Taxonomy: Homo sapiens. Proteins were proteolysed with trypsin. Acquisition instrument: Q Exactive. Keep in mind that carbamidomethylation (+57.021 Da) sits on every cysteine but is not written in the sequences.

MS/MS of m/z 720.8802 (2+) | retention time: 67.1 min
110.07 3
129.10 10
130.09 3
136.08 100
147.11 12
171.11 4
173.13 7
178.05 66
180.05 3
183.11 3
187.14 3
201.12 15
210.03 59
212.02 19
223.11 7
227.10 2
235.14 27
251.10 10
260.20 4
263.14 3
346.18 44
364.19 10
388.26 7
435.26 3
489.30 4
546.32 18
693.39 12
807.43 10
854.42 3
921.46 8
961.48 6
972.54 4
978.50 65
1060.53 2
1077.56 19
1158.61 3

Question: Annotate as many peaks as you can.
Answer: 136.08 is immonium Y, 978.50 is y10, 346.18 is b3-H2O, 235.14 is internal YV-CO, 1077.56 is y11, 546.32 is y6, 201.12 is b2, 693.39 is y7, 147.11 is y1, 364.19 is b3, 807.43 is y8, 129.10 is y1-H2O, 251.10 is internal SY, 223.11 is internal SY-CO, 388.26 is y4, 173.13 is a2, 489.30 is y5, 260.20 is y2, 263.14 is internal YV, 130.09 is y1-NH3, 183.11 is b2-H2O

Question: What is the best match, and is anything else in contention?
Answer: LSYVGNNFGTGALK (firm)

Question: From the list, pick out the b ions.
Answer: b2 and b3.

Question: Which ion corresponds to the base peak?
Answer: The ion observed at m/z 136.08 is immonium Y. It represents the immonium ion of tyrosine.